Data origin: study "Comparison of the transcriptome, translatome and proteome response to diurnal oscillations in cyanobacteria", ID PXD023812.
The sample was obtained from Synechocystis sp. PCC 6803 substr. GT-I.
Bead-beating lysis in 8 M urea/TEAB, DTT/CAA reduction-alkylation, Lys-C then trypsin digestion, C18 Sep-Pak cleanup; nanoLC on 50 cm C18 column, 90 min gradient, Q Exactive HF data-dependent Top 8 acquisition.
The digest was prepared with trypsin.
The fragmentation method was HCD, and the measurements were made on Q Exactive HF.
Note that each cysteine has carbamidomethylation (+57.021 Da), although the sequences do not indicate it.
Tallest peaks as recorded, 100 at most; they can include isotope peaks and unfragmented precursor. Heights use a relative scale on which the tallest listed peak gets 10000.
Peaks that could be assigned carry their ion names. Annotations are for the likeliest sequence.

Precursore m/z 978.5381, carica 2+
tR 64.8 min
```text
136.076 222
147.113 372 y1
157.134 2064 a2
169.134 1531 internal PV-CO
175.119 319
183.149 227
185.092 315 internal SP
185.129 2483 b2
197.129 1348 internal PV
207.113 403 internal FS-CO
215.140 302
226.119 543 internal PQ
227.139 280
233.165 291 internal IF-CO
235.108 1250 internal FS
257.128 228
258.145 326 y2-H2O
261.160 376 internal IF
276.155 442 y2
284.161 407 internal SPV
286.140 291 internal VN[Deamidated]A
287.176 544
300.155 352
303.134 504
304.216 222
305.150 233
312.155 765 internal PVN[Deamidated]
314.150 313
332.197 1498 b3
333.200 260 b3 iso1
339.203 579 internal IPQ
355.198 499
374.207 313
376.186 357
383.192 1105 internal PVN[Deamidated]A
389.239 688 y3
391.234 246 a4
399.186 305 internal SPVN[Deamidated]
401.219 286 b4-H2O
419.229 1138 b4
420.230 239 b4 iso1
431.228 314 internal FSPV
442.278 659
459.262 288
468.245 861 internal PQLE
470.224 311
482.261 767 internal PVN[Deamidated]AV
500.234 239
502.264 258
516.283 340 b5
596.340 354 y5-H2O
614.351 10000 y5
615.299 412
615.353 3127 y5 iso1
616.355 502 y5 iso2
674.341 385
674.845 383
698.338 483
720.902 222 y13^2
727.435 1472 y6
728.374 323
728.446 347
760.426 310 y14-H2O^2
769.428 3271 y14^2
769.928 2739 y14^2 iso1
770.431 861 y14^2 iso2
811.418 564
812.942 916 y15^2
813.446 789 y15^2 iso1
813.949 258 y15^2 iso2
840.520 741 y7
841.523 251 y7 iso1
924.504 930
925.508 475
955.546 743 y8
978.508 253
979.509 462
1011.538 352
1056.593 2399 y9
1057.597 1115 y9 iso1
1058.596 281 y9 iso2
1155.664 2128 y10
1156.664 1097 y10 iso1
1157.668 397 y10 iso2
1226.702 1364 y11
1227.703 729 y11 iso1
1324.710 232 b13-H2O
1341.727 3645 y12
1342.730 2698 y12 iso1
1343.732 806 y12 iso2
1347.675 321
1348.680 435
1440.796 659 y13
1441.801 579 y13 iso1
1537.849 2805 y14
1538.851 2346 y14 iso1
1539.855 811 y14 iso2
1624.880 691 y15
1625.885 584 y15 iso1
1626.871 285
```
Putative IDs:
#1 AIFSPVN[Deamidated]AVTDIIPQLEK: 0.99
Elemental formula: C90H146N20O28
Monoisotopic mass: 1955.0615 Da
Precursor error: +0.1 ppm
Matched intensity: 85%
Cleavages seen: 15 of 17
From protein: Glycolate oxidase subunit GlcD (glcD, Q55124)
Neutral mass: 1955.062 Da
Residues the ladder does not order: A1-I2, P14-Q15